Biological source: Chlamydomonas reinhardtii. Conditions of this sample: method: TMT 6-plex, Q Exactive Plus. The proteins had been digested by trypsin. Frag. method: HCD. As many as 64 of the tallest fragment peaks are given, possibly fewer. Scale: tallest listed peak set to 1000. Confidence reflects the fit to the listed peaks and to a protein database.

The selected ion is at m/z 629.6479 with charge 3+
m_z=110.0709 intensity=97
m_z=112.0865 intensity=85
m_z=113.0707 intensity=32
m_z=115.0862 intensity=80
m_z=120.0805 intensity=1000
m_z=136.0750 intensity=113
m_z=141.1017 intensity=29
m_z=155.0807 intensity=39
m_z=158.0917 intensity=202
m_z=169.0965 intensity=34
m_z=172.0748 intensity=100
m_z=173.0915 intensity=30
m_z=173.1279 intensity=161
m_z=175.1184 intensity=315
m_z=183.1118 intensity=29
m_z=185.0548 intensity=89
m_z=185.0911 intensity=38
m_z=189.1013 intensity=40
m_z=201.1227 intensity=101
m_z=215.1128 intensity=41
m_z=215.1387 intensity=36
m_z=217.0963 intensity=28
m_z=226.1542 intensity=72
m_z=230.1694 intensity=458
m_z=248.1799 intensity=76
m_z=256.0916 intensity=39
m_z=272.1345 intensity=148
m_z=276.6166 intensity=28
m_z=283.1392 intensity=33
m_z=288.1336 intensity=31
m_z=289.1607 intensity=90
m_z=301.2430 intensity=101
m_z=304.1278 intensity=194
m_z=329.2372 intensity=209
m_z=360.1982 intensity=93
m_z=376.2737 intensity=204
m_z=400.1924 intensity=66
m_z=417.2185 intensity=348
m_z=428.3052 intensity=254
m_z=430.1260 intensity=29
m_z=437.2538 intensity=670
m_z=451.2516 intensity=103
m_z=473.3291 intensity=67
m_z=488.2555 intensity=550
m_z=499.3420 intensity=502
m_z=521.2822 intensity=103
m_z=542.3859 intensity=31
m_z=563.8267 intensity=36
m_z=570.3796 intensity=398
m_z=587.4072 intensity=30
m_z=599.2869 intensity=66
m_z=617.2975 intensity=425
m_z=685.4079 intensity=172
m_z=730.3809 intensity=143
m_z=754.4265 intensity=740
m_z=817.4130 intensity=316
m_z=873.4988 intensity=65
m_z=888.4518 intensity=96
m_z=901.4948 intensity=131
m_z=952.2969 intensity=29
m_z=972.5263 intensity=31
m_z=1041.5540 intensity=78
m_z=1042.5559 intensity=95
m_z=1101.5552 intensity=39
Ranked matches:
1. [TMT6plex]-VVAADS[Phospho]FASLEAGAGGR - 99%
Modifications: a TMT 6/10/11-plex tag on the N-terminus and phosphorylation on S6; Monoisotopic mass: 1885.9138 Da; Precursor mass error: +4.3 ppm; Explained intensity: 72%; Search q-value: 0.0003; Protein match: Uncharacterized protein (CHLRE_16g658900v5, A0A2K3CTE7); Organism: Chlamydomonas reinhardtii; Neutral mass: 1885.922 Da; Residues the ladder does not order: S6-F7
Peak assignments: 112.0865 is imm. R-NH3, 120.0805 is imm. F, 158.0917 is y1-NH3+, 173.1279 is int. SL-CO, 175.1184 is y1+, 183.1118 is int. SL-H2O, 201.1227 is int. SL, 215.1128 is y2-NH3+, 230.1694 is tag ion, 272.1345 is y3-NH3+, 289.1607 is y3+, 301.2430 is a1+, 329.2372 is b1+, 360.1982 is y4+, 400.1924 is y5-NH3+, 417.2185 is y5+, 428.3052 is b2+, 488.2555 is y6+, 499.3420 is b3+, 542.3859 is a4+, 570.3796 is b4+, 599.2869 is y7-H2O+, 617.2975 is y7+, 685.4079 is b5+, 730.3809 is y8+, 754.4265 is b6-H3PO4+, 817.4130 is y9+, 888.4518 is y10+, 901.4948 is b7-H3PO4+, 972.5263 is b8-H3PO4+